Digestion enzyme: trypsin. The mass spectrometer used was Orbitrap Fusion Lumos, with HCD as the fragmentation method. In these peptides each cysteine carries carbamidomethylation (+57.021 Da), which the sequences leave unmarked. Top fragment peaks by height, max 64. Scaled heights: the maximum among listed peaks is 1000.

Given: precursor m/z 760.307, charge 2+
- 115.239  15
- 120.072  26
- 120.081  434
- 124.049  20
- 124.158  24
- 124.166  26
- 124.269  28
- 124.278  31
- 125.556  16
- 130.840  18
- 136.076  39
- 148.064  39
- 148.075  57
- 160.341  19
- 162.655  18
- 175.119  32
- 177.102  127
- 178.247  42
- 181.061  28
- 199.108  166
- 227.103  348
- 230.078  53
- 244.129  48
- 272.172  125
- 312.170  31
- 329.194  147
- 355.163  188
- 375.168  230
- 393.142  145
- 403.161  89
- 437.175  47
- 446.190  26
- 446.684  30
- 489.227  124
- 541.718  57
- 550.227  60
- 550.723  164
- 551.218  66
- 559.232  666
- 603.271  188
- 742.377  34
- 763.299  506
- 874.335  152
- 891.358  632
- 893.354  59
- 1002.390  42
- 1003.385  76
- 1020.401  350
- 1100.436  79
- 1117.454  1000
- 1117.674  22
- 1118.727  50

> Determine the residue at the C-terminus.
Arginine [R].

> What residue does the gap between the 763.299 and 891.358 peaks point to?
With a residue mass of 128.059, glutamine (Q) matches the gap of 128.059.

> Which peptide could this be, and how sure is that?
[Gln->pyro-Glu]-QSGFPEQCNCGPR (99%)

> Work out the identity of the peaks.
y1 = 175.12, y2 = 272.17, y3 = 329.19, y4 = 489.23, y5 = 603.27, y6 = 763.30, y7 = 891.36, y8 = 1020.40, y9 = 1117.45, y9++ = 559.23, b4 = 403.16, y3-NH3 = 312.17, y7-NH3 = 874.34, y8-H2O = 1002.39, y8-NH3 = 1003.39, y9-NH3 = 1100.44, y9-H2O++ = 550.23, y9-NH3++ = 550.72, b2-H2O = 181.06, a4 = 375.17, int(PE-CO) = 199.11, int(PE) = 227.10, int(PEQ) = 355.16, immonium F = 120.08

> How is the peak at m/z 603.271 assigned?
Assignment for m/z 603.271: y5, i.e. the last 5 residues (NCGPR), charge 1+.

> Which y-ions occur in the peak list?
y1, y2, y3, y4, y5, y6, y7, y8 and y9.

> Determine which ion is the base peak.
Identity of m/z 1117.454: y9 - the last 9 residues (PEQCNCGPR), charge 1+.